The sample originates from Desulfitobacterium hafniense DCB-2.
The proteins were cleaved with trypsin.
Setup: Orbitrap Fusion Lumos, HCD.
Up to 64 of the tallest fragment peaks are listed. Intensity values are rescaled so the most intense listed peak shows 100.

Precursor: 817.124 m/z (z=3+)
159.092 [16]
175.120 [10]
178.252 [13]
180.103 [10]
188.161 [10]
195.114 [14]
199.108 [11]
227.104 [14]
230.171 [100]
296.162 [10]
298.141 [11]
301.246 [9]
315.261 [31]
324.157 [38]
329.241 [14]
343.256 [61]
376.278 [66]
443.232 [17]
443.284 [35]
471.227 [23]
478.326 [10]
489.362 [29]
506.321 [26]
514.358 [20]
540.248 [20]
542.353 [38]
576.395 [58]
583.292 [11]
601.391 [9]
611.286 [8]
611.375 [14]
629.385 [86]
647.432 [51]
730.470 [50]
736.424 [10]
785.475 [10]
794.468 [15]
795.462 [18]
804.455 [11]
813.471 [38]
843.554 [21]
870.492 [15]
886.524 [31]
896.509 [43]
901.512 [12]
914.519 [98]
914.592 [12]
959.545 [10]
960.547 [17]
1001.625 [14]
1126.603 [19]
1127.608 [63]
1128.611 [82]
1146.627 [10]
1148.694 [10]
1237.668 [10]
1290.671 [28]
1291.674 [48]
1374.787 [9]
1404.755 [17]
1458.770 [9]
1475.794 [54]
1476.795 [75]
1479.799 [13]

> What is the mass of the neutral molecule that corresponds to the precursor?
First m/z − 1.00728, then × 3: 2448.350 Da.

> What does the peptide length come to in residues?
Peptide length = 19 residues.

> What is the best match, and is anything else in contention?
(tmt)-VNVSPSTPPEFSALM(ox)ASLK(tmt) (0.99)

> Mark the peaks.
230.171 tag ion, 296.162 TPP internal, 301.246 a1, 324.157 PPE internal, 329.241 b1, 376.278 y1, 443.284 b2, 471.227 PPEF internal, 489.362 y2, 514.358 a3, 542.353 b3, 576.395 y3, 601.391 a4, 611.375 b4-H2O, 629.385 b4, 647.432 y4, 730.470 y5-CH4SO, 785.475 a6, 794.468 y5, 795.462 b6-H2O, 813.471 b6, 843.554 y6-CH4SO, 886.524 a7, 896.509 b7-H2O, 914.519 b7, 914.592 y7-CH4SO, 1001.625 y8-CH4SO, 1148.694 y9-CH4SO, 1237.668 b10, 1374.787 y11-CH4SO

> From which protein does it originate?
Major facilitator superfamily MFS_1 (Dhaf_0817, B8FWZ4), residues 195 to 213.

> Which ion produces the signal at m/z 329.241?
You are looking at b1 at m/z 329.241, which corresponds to the first residue (V), charge 1+.

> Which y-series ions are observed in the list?
y1, y2, y3, y4 and y5.

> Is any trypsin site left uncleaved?
Zero missed sites.